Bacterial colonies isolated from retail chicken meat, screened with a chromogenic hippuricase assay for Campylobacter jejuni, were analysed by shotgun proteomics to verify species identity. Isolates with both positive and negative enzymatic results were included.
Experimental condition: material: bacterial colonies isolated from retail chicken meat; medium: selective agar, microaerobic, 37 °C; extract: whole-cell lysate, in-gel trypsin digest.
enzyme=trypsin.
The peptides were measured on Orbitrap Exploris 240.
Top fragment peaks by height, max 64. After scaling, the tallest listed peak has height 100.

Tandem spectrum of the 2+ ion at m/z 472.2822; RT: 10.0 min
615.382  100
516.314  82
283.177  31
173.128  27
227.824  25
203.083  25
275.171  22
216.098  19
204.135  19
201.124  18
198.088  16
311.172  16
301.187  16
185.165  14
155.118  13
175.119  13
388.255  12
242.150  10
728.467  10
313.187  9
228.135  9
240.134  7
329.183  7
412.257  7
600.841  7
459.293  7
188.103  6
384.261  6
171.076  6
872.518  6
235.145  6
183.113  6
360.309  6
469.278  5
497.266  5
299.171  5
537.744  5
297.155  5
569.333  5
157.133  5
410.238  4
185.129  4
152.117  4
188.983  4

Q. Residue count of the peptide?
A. Number of residues: 11.

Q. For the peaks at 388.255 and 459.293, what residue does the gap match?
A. A difference of 71.038 is observed; it matches alanine (A), residue mass 71.037.

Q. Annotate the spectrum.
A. 204.14 is y2 +GK, 275.17 is y3 +A, 388.26 is y4 +L, 459.29 is y5 +A, 516.31 is y6 +G, 615.38 is y7 +V, 728.47 is y8 +I, 872.52 is y10 +GS, 216.10 is b3 +AGS, 329.18 is b4 +I, 198.09 is b3-H2O, 311.17 is b4-H2O, 410.24 is b5-H2O, 188.10 is a3, 301.19 is a4, 157.13 is internal AL-CO, 173.13 is internal SI-CO, 183.11 is internal SI-H2O, 185.13 is internal AL, 201.12 is internal SI, 228.14 is internal VGA, 242.15 is internal GAL, 313.19 is internal GALA

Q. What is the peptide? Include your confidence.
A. AGSIVGALAGK - 99%

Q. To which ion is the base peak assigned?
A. The ion observed at m/z 615.382 is y7. It represents the last 7 residues (VGALAGK), charge 1+.

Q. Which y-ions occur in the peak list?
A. y2, y3, y4, y5, y6, y7, y8 and y10.